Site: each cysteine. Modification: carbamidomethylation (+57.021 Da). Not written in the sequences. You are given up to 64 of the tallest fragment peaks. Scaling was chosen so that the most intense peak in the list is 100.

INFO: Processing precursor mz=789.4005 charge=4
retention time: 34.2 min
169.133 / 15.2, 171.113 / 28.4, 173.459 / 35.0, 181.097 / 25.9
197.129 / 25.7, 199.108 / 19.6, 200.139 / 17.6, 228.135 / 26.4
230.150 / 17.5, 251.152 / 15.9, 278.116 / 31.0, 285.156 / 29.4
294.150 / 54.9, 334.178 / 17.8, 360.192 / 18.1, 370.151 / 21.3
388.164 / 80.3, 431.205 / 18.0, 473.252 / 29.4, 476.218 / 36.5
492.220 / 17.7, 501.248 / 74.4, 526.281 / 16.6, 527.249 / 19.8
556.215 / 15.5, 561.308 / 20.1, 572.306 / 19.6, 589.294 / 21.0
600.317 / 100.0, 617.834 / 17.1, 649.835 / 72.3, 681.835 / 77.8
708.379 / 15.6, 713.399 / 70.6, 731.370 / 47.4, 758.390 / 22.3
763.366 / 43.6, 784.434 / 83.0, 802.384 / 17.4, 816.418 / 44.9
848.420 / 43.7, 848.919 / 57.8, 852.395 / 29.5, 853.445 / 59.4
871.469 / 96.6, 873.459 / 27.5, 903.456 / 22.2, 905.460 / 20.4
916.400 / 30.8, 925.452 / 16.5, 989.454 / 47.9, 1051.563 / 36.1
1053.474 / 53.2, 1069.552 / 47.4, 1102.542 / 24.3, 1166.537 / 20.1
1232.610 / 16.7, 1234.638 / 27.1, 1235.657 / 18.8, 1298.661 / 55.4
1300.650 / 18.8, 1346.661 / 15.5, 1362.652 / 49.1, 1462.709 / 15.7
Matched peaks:
- y2 +M[Oxidation]K, 294.150
- y4 +M[Oxidation]D, 556.215
- y7 +NFV, 916.400
- y9 +IH, 1166.537
- y11 +PV, 1362.652
- y11^2+, 681.835
- y12^2+ +Y, 763.366
- y14^2+ +GI, 848.420
- b3 +YSH, 388.164
- b4 +I, 501.248
- b5 +V, 600.317
- b6 +I, 713.399
- b7 +A, 784.434
- b8 +S, 871.469
- b12, 1346.661
- b19^2+, 1051.563
- y2-64, 230.150
- y7-64, 852.395
- y8-64, 989.454
- y9-64, 1102.542
- y11-64, 1298.661
- y11-64^2+, 649.835
- y12-64^2+, 731.370
- y14-64^2+, 816.418
- b3-18, 370.151
- b10-18^2+, 526.281
- a4, 473.252
- internal PV-28, 169.133
- internal LG, 171.113
- internal PT-18, 181.097
- internal PV, 197.129
- internal PT, 199.108
- internal NL-28, 200.139
- internal NL, 228.135
- internal HI, 251.152
- internal YN, 278.116
- internal NLG, 285.156
- internal GIY, 334.178
- internal YPV, 360.192
- internal PTYN, 476.218
- y14^2+ isotope, 848.919
Potential peptides: {"YSHIVIASPTYNLGIYPVIHNFVM[Oxidation]DM[Oxidation]K": 0.50, "YSHLVIASPTYNLGIYPVIHNFVM[Oxidation]DM[Oxidation]K": 0.50}
Measured neutral mass: 3153.573 Da

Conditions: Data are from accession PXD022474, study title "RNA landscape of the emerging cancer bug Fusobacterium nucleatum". The origin of the sample is Fusobacterium nucleatum subsp. nucleatum ATCC 23726. Experimental condition: strain: ATCC 23726. Cleaved with trypsin. The mass spectrometer used was Orbitrap Fusion, with HCD as the fragmentation method.